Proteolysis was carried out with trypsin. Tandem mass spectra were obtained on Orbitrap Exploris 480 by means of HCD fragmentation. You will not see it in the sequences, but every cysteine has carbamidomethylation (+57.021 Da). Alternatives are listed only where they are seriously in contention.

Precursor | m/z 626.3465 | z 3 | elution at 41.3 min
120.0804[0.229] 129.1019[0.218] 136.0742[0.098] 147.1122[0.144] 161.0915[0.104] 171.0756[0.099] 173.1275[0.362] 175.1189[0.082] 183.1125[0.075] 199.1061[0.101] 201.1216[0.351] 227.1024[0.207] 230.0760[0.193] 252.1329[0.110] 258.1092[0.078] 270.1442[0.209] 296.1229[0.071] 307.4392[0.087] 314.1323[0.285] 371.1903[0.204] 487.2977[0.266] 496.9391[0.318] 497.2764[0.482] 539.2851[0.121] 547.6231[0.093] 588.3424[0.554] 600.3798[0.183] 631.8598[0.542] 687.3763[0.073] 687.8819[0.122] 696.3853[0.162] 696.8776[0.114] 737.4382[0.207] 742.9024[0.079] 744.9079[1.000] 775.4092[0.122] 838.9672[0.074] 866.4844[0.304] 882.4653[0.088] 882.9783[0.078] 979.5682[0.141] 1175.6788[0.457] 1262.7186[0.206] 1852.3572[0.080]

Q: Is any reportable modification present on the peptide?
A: No reportable modification.

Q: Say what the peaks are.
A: y1 at 175.1189, y5 at 487.2977, y6 at 600.3798, y7 at 737.4382, y8 at 866.4844, y9 at 979.5682, y11 at 1175.6788, y11^2 at 588.3424, y12 at 1262.7186, y12^2 at 631.8598, y13^2 at 696.3853, y14^2 at 744.9079, y17^2 at 882.4653, b2 at 201.1216, y13-H2O^2 at 687.3763, y13-NH3^2 at 687.8819, b2-H2O at 183.1125, b3-H2O at 270.1442, b4-H2O at 371.1903, a2 at 173.1275, internal TP at 199.1061, internal PE at 227.1024, internal PES-H2O at 296.1229, internal PES at 314.1323

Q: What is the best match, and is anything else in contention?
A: ISSTPESPVIEHLGVVGR 0.90

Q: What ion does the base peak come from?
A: At m/z 744.9079 the ion is y14^2, which denotes the last 14 residues (PESPVIEHLGVVGR), charge 2+.

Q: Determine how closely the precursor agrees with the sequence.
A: Error +6.5 ppm vs. calculated m/z 626.3424.

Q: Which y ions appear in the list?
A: y1, y5, y6, y7, y8, y9, y11, y12, y13, y14 and y17.

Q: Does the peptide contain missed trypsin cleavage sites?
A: No missed sites.